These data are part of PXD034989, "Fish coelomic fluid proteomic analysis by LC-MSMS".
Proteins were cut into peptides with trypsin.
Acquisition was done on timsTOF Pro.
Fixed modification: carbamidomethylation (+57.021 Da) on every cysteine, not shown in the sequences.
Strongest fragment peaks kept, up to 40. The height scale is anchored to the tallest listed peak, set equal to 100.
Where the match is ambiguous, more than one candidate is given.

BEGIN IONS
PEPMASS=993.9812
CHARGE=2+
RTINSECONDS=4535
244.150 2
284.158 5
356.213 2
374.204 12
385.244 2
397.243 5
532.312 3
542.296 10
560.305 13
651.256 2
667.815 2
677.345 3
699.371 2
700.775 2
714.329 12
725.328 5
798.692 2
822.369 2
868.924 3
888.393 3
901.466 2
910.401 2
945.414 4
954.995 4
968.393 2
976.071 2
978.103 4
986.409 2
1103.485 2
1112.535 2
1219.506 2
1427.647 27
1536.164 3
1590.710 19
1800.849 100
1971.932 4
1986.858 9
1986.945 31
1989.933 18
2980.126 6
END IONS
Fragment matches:
mz,ion
284.158,b3
374.204,internal-PLY
397.243,b4
532.312,a5
542.296,b5-H2O
560.305,b5
699.371,internal-PLYPID
714.329,y12++
725.328,y6
888.393,y7
1427.647,y12
1590.710,y13
1800.849,y15
1986.945,precursor
Potential peptides:
#1 SVPLYPIDDVYTGM(+15.99)CLK | 90%
PTMs: oxidation on M14
Precursor mass error: +0.0 ppm
Share of listed intensity explained: 74%
Neutral mass: 1985.948 Da